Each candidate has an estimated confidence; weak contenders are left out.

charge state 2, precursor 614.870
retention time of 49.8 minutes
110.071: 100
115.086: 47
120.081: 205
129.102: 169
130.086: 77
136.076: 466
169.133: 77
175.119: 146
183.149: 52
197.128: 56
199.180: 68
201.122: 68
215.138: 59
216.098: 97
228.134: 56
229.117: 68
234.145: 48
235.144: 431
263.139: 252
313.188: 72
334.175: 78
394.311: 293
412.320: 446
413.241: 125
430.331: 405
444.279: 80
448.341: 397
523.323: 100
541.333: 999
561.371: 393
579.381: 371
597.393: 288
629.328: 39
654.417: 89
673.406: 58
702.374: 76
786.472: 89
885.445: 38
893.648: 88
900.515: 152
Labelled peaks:
| m/z | ion |
|---|---|
| 234.145 | y2 |
| 444.279 | y4 |
| 541.333 | y5 |
| 654.417 | y6 |
| 263.139 | b2 |
| 334.175 | b3 |
| 129.102 | y1-H2O |
| 130.086 | y1-NH3 |
| 523.323 | y5-H2O |
| 235.144 | a2 |
| 313.188 | AAGL internal |
| 136.076 | imm. Y |
First choice: YVAAGLIPPLSK
Conf.: firm
Modified residues: none
Backbone bonds with an ion: 6 of 11
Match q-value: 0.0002
Protein match: NADH dehydrogenase [ubiquinone] 1 alpha subcomplex assembly factor 3 (102656215, A0A7M7GWD6)
Residues: 154-165
Organism: Apis mellifera
Precursor neutral mass: 1227.725 Da
Order taken from the database: Y1-V2, A4-L6, P9-L10, S11-K12

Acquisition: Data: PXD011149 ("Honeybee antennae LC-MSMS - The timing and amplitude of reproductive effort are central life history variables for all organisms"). Sample species: Apis mellifera. Protease: trypsin. Mass spectrometer used: Q Exactive.